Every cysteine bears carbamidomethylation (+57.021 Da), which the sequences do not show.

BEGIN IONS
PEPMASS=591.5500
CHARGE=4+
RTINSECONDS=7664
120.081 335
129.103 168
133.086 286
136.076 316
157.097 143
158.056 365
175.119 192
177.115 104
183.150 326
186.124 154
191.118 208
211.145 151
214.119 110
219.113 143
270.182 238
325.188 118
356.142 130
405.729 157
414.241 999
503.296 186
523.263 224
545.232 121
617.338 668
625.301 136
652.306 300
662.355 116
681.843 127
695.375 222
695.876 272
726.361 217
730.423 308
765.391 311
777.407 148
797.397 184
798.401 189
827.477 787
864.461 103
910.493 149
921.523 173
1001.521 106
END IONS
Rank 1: (+42.01)-DNVSSPGGATIHALHVLESGGFR [probable, 90%]
PTMs: acetylation on the N-terminus
Precursor error: +1.8 ppm
Share of listed intensity explained: 19%
From protein: Pyrroline-5-carboxylate reductase 1, mitochondrial (PYCR1, P32322)
Marked peaks:
- 175.12: y1
- 523.26: y5
- 652.31: y6
- 765.39: y7
- 864.46: y8
- 1001.52: y9
- 625.30: b13^2
- 681.84: b14^2
- 120.08: Imm-F

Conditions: Species of origin: Homo sapiens. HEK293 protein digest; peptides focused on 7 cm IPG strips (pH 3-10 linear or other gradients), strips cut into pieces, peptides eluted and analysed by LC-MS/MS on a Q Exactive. The digesting enzyme was trypsin. Fragmentation: HCD.